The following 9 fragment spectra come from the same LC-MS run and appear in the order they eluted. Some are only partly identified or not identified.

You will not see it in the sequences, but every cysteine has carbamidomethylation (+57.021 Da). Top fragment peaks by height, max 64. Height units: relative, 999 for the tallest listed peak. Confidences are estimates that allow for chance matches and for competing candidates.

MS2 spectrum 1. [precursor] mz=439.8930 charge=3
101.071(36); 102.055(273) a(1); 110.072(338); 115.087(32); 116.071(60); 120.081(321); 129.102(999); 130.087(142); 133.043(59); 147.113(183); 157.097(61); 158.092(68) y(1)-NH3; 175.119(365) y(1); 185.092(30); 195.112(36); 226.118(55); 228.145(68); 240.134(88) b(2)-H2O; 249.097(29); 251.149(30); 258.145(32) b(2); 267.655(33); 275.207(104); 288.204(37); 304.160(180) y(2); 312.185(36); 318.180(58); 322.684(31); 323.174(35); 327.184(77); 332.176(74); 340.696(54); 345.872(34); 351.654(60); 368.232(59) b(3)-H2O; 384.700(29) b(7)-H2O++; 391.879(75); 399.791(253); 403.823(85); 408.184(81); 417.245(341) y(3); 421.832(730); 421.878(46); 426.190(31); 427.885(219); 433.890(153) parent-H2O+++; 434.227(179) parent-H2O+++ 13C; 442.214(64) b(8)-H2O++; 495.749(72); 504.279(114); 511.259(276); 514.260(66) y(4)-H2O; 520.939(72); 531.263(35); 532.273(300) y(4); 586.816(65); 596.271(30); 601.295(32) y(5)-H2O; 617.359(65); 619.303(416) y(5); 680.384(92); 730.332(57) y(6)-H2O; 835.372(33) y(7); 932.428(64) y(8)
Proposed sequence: EKKPSESDLER 0.99

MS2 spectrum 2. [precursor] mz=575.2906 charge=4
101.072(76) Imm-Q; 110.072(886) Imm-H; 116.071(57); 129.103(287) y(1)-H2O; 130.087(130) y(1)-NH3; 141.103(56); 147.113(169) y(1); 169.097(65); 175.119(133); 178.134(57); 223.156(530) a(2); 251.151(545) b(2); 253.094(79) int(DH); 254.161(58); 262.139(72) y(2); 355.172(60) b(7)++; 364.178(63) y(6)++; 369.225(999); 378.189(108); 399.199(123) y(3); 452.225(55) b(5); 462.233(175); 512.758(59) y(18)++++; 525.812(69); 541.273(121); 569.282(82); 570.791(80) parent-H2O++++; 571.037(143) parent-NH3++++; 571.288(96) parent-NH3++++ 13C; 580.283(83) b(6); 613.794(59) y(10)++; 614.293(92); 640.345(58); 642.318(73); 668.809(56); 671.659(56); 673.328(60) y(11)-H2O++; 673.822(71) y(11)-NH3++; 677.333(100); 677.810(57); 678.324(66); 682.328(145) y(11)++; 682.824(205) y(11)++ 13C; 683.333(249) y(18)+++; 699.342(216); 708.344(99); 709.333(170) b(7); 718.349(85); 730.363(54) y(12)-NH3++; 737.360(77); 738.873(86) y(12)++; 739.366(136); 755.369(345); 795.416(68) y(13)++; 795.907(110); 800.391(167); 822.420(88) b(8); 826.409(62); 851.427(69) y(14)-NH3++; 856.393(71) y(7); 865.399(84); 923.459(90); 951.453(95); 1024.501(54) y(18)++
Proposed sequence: HLGGSQQ(deam)LLHNKQEGRDHDK 0.55; else HLGGSQQLLHN(deam)KQEGRDHDK 0.25; else HLGGSQQLLHNKQ(deam)EGRDHDK 0.10
The site of the modification is ambiguous.

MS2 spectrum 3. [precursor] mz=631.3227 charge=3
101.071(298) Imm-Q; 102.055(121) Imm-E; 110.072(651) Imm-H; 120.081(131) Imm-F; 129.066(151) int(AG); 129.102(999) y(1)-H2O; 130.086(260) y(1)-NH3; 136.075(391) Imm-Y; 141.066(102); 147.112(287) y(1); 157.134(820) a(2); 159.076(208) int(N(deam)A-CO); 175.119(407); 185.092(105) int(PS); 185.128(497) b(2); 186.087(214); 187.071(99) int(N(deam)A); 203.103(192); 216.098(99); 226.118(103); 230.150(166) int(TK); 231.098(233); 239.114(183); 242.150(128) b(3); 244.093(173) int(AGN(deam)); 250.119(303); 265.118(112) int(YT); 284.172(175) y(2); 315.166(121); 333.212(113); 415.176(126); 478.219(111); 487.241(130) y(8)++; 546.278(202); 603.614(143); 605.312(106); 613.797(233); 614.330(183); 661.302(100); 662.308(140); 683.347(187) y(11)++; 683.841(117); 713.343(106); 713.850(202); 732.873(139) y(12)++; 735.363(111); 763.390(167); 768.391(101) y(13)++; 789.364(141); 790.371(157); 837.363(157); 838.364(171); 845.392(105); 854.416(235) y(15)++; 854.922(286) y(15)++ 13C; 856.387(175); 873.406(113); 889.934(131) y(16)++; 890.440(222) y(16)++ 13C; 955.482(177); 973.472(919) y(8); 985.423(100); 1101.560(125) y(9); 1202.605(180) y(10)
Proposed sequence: LAGN(deam)AVYTKPSFTQEHK 0.99

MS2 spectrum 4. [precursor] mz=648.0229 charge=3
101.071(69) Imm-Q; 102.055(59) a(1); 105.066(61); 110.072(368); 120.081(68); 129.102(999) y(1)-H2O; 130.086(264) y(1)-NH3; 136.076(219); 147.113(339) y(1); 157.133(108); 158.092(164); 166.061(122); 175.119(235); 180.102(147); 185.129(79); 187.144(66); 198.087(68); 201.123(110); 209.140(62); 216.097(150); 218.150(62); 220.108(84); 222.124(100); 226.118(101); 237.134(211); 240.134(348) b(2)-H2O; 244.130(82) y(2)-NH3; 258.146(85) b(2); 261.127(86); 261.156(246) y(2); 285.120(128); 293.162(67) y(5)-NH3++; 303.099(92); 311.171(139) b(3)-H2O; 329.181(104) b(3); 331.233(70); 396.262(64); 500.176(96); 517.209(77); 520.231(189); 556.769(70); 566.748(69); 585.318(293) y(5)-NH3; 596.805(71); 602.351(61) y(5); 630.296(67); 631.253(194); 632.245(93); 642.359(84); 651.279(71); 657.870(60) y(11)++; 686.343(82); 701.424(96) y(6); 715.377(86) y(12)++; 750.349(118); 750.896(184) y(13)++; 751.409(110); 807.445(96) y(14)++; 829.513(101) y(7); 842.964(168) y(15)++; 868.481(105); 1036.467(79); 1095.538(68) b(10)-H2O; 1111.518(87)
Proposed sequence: EKAIADQEEVKVEVINK 0.99

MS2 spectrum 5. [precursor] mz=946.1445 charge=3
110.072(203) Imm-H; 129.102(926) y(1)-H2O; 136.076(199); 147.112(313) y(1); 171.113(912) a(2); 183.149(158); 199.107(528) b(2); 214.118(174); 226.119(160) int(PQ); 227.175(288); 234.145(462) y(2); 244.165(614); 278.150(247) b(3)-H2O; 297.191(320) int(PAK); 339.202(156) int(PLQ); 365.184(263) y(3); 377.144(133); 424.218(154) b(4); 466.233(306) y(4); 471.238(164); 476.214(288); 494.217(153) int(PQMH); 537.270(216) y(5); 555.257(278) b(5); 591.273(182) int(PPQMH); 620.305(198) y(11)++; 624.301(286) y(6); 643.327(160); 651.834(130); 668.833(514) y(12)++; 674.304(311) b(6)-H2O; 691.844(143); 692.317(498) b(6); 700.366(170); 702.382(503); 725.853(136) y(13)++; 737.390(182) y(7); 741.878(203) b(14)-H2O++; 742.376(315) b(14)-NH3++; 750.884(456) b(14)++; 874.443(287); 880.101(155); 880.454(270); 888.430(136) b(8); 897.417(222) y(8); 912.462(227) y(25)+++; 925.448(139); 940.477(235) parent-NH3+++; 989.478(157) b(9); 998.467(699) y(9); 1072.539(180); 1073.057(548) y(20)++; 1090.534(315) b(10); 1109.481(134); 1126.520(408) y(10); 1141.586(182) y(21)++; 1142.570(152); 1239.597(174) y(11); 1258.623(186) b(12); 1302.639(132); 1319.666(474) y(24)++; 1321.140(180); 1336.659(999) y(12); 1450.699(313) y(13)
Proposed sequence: TPPQMHPVTTPAKNPLQTCLSATMSK 0.99

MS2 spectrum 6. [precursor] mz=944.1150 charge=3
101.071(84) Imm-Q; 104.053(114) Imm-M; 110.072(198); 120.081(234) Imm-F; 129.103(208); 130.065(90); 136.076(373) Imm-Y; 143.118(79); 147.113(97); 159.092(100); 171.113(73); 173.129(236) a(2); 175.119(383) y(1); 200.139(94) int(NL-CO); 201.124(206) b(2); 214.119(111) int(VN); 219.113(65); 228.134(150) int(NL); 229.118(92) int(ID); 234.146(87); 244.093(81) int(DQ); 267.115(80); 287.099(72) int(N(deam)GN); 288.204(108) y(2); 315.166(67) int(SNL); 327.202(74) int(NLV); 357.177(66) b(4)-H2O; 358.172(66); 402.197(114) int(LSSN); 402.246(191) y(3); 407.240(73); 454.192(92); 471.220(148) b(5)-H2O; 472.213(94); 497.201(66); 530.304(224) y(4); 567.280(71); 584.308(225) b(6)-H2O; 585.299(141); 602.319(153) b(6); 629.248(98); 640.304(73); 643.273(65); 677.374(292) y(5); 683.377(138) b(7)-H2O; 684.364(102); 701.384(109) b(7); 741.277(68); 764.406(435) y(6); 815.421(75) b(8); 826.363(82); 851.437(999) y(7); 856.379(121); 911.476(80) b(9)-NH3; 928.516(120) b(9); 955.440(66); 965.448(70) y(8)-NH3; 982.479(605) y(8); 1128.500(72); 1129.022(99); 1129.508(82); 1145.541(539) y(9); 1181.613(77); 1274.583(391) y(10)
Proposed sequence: SLSSNLVNIDQN(deam)GNVEYMSSFQNIR 0.80; else SLSSNLVNIDQNGN(deam)VEYMSSFQNIR 0.10; else SLSSNLVNIDQ(deam)NGNVEYMSSFQNIR 0.05
The site of the modification is ambiguous.

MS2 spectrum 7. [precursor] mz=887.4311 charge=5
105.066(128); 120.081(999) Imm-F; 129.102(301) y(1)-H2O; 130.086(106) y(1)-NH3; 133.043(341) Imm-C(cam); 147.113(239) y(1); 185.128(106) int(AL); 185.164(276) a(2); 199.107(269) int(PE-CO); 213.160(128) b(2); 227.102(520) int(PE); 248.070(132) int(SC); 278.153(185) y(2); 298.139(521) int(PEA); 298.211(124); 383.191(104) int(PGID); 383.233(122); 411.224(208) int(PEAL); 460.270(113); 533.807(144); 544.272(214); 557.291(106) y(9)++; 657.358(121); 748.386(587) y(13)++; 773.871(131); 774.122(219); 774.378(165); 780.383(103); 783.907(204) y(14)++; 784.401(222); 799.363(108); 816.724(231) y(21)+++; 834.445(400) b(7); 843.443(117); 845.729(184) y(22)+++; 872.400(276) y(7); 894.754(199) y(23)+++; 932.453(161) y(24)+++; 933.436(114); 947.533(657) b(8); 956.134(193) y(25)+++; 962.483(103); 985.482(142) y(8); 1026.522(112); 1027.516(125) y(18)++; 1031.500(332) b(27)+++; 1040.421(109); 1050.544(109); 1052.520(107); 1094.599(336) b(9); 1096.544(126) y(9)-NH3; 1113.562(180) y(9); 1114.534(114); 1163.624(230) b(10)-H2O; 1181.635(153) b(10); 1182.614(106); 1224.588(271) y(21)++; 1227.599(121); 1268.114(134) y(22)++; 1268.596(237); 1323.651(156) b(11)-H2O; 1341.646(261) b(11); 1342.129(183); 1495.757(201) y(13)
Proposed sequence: VIQLHDQLFSCPEALFSPCHMNLEAPGIDKICFSSIMK 0.99

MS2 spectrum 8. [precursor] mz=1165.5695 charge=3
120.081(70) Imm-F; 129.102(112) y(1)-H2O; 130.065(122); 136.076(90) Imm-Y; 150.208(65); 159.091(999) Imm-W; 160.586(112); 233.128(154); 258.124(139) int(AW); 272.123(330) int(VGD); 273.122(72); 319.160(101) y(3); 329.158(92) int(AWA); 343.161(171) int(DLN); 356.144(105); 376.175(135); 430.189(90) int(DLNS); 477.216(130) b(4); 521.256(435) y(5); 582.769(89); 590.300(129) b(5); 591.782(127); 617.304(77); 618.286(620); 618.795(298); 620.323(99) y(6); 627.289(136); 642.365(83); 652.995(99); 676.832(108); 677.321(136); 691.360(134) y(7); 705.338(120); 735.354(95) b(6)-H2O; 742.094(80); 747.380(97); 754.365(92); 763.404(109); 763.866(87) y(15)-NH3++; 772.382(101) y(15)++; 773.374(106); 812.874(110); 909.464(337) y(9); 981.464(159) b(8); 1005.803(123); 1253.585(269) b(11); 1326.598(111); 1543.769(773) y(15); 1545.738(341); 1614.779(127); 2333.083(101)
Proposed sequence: TPMFIYDLNSAVGDVAWAPYSSTVFAAVTTDGK 0.90

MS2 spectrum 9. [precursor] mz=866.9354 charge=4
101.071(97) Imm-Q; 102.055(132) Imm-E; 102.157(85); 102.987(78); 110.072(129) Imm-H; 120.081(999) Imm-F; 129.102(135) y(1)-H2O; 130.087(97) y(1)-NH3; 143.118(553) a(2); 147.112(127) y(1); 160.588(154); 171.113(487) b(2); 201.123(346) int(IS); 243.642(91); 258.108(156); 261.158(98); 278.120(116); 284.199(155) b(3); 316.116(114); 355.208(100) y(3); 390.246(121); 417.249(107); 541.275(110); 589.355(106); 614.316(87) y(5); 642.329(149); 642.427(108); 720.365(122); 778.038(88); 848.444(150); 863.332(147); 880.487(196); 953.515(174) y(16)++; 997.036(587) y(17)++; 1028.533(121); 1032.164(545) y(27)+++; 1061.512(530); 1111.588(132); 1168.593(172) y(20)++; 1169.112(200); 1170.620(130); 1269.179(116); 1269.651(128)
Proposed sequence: AVISPDGECSIDDLSFYVNRLSSLVIQMAHK 0.90

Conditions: The specimen is from Homo sapiens. Sample conditions: material: ejaculated spermatozoa. enzyme=trypsin. Fragmented by HCD.